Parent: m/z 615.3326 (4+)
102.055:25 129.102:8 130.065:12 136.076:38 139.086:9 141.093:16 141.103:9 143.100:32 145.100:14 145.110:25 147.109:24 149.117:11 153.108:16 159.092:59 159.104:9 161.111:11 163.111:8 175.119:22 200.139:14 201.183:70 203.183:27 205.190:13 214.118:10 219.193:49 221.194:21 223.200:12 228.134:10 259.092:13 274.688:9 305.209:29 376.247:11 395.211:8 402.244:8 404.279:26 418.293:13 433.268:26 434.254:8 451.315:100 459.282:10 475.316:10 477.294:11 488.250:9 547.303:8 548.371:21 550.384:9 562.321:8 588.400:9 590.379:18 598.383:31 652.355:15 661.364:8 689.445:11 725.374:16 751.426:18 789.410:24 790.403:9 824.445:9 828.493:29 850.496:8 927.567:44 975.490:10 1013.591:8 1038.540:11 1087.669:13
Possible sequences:
- (+304.21)-QNNQWVNITSEELFK(+304.21) [high]
PTMs: an iTRAQ 8-plex tag on the N-terminus and an iTRAQ 8-plex tag on K15 | Monoisotopic mass: 2457.3113 Da | Precursor error: -4.1 ppm | Intensity explained: 25% | Bond coverage: 5 of 14 | Source protein: Putative peroxiredoxin (MAE_62780, B0JLA1) | Residues: 19-33 | Taxon: Microcystis aeruginosa | Residues whose order the peaks leave open: N2-Q4, V6-L13
Peak labels:
102.055 → imm(E)
159.092 → imm(W)
305.209 → whole tag
433.268 → b1
451.315 → y1
598.383 → y2
789.410 → b4
975.490 → b5

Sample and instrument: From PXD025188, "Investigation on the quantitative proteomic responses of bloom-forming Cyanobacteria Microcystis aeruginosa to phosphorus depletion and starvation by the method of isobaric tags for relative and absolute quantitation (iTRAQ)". Organism of origin: Microcystis aeruginosa. Experimental condition: strain: FACHB-905; material: cells; medium: BG-11 with varied phosphorus; time: 7 days; mixed conditions: phosphorus 5.4 mg/L (2 replicates), 0.054 mg/L (3 replicates), 0 mg/L (3 replicates); fraction: SCX fraction 5. Proteolytic enzyme: trypsin. The mass spectrometer used was Q Exactive HF, with HCD as the fragmentation method.